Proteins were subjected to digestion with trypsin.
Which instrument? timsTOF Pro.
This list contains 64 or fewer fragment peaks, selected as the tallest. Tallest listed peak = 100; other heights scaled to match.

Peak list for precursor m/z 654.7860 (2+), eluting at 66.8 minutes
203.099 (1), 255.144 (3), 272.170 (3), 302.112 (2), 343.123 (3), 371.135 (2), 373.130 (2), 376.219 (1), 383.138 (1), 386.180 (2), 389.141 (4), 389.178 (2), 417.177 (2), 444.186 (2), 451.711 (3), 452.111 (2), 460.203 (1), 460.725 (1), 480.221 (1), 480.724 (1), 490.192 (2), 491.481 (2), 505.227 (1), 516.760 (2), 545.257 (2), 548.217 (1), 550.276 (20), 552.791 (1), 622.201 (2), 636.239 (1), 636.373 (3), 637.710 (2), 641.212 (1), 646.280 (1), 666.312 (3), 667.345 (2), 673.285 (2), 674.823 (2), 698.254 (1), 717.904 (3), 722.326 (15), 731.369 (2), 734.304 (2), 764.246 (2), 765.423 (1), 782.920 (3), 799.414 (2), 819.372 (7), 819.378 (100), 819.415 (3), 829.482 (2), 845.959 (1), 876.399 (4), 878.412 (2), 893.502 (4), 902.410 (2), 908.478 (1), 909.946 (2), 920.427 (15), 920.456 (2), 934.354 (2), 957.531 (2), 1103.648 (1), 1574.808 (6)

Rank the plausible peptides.
SDWTPGDFMPR - 99%

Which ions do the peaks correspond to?
272.170 y2; 550.276 y4; 722.326 y6; 819.378 y7; 920.427 y8; 389.141 b3; 490.192 b4; 255.144 y2-NH3; 386.180 y3-NH3; 902.410 y8-H2O; 451.711 y8-H2O^2+; 371.135 b3-H2O; 646.280 precursor-NH3^2+; 302.112 DW internal; 417.177 PGDF internal; 548.217 PGDFM internal
Likely interfering peptide: C[Carbamidomethyl]LQETTQPLKEFLTQK (3+), giving 376.219 y3; 636.373 y5; 893.502 y7; 1103.648 y9